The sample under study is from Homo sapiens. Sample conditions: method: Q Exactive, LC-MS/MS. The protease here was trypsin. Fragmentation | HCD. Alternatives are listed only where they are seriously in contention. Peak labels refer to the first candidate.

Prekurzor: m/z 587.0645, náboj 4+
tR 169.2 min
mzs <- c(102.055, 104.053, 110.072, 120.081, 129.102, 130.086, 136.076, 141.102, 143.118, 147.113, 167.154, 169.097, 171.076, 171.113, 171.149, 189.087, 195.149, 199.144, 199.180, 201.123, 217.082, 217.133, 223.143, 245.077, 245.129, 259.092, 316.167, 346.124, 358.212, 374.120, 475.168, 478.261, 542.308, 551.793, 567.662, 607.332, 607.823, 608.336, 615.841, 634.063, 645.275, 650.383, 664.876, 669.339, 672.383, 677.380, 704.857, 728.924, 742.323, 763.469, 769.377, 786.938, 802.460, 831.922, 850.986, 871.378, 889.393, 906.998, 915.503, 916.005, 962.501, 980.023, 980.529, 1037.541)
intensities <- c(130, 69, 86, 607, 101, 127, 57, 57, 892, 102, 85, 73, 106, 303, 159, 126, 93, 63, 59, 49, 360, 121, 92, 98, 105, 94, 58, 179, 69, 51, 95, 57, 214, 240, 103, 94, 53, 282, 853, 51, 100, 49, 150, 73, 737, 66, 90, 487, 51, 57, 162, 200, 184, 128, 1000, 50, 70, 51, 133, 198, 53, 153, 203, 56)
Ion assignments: 102.055 is immonium E | 120.081 is immonium F | 129.102 is y1-H2O | 130.086 is y1-NH3 | 136.076 is immonium Y | 143.118 is a2 | 147.113 is y1 | 171.113 is b2 | 189.087 is int(TD-CO) | 201.123 is int(VT) | 217.082 is int(TD) | 217.133 is int(PF-CO) | 245.077 is int(DE) | 245.129 is int(PF) | 259.092 is int(EE) | 346.124 is int(TDE) | 358.212 is int(PFL) | 374.120 is int(DEE) | 475.168 is int(TDEE) | 542.308 is y8²⁺ | 567.662 is y13³⁺ | 607.332 is y9-NH3²⁺ | 615.841 is y9²⁺ | 645.275 is b6 | 672.383 is y10²⁺ | 728.924 is y11²⁺ | 742.323 is b7 | 802.460 is y12²⁺ | 850.986 is y13²⁺ | 871.378 is b8-H2O | 889.393 is b8 | 906.998 is y14-NH3²⁺ | 915.503 is y14²⁺ | 916.005 is y14²⁺+i | 980.023 is y15²⁺ | 980.529 is y15²⁺+i | 1037.541 is y16²⁺
Possible peptides:
- AVTDEEPFLIFANRYYLRK (confidence 99%)
Calculated mass: 2344.2216 Da
Explained intensity: 76%
Bonds covered: 11 of 18
Source protein: Prolow-density lipoprotein receptor-related protein 1 (LRP1, Q07954)
Protein positions: 3023-3041
Precursor neutral mass: 2344.229 Da